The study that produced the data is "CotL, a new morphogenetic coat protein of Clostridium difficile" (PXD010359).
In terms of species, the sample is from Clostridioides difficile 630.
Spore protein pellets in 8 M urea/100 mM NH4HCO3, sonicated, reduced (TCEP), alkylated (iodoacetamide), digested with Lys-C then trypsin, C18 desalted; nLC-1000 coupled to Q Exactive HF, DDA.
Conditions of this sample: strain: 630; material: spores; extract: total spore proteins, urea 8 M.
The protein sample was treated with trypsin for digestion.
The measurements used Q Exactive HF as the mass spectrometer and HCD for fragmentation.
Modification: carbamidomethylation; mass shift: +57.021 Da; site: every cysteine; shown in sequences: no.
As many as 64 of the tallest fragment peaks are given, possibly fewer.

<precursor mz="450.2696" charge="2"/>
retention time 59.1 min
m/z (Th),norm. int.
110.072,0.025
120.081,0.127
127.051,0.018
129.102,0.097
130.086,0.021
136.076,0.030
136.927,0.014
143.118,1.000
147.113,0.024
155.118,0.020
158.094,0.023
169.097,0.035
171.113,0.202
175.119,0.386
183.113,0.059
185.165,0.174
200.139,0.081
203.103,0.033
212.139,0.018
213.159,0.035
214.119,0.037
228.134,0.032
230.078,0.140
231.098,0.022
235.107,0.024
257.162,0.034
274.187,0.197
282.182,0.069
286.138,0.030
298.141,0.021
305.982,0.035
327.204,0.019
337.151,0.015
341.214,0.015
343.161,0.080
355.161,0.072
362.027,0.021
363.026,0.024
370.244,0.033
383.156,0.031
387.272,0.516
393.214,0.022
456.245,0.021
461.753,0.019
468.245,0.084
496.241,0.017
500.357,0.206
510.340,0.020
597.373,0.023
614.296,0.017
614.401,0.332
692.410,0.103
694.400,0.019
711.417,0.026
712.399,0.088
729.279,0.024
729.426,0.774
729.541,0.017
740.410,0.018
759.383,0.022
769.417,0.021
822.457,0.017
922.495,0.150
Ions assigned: a2 (143.118), y1-NH3 (158.094), b2 (171.113), y1 (175.119), LV-CO internal (185.165), NI-CO internal (200.139), LV internal (213.159), NI internal (228.134), DN internal (230.078), y2-NH3 (257.162), y2 (274.187), b3 (286.138), LDN internal (343.161), y3-NH3 (370.244), b4-NH3 (383.156), y3 (387.272), LDNI internal (456.245), b5-NH3 (496.241), y4 (500.357), y5-NH3 (597.373), y5 (614.401), y6-H2O (711.417), y6-NH3 (712.399), y6 (729.426)
Candidate: GLDNILVR
Certainty: 0.99
Modifications: none
Molecular formula: C39H70N12O12
Theoretical neutral mass: 898.5236 Da
Mass error: +1.1 ppm
Backbone bonds with an ion: 6 of 7
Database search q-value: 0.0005
Protein: GTP diphosphokinase (relA, Q183H8)
Protein positions: 594-601
Observed mass: 898.525 Da
Order not shown by the fragments: G1-L2